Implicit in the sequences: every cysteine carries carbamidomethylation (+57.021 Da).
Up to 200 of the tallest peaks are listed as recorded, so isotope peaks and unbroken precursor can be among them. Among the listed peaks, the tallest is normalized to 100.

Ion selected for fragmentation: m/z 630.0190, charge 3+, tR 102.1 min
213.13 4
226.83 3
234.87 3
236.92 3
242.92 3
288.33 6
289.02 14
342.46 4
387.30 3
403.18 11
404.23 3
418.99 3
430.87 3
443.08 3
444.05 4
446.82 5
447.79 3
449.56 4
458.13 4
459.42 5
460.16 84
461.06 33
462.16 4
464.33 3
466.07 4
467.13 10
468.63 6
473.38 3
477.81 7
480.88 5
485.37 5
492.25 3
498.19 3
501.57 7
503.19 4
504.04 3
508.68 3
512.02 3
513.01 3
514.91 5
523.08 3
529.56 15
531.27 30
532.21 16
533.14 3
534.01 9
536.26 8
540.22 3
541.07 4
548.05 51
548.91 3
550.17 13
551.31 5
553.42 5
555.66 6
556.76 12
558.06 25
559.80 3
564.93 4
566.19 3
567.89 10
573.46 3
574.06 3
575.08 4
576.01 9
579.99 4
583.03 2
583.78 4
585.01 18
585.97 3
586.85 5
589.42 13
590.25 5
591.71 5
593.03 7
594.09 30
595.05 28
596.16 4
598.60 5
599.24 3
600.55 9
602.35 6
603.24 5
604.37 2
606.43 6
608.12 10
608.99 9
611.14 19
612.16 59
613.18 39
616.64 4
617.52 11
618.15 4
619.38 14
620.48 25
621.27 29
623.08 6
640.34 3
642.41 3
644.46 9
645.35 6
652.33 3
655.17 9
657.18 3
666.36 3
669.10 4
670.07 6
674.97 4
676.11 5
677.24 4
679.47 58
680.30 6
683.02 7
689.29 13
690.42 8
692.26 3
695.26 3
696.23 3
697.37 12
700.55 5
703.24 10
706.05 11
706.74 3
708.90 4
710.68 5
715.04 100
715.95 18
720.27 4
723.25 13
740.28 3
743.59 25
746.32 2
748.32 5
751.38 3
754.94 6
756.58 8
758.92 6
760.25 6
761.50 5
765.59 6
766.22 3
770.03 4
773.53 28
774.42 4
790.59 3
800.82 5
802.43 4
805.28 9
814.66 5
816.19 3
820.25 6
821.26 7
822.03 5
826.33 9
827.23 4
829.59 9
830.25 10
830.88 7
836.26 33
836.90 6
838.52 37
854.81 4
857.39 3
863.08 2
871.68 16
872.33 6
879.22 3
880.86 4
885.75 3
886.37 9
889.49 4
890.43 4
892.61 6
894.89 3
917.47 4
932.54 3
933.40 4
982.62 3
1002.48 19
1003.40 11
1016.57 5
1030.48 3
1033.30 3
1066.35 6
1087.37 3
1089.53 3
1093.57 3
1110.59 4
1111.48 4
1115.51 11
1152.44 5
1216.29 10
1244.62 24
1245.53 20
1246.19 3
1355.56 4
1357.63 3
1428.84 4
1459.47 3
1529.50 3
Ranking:
* VLEYLAAELLELAGNAAK: 0.50
* VLEYLAAEILELAGNAAK: 0.50
Precursor neutral mass: 1887.035 Da
Explained peaks (first sequence): 715.04 = b13++, 460.16 = y5, 679.47 = b12++, 838.52 = y16++, 836.26 = b16++, 461.06 = y5 isotope, 531.27 = y6, 743.59 = b14++, 1244.62 = b11, 1245.53 = b11 isotope, 1002.48 = b9, 871.68 = b17++, 289.02 = y3, 689.29 = b6, 1115.51 = b10, 403.18 = y4, 1003.40 = b9 isotope, 706.05 = b13-H2O++, 600.55 = y12++, 829.59 = y16-H2O++, 886.37 = y9, 644.46 = y7, 213.13 = b2, 1428.84 = b13, 889.49 = b8, 1357.63 = b12, 404.23 = y4 isotope

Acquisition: The sample was digested using trypsin. Fragmentation technique: CID. MS2 resolution: low (0.5 m/z tolerance).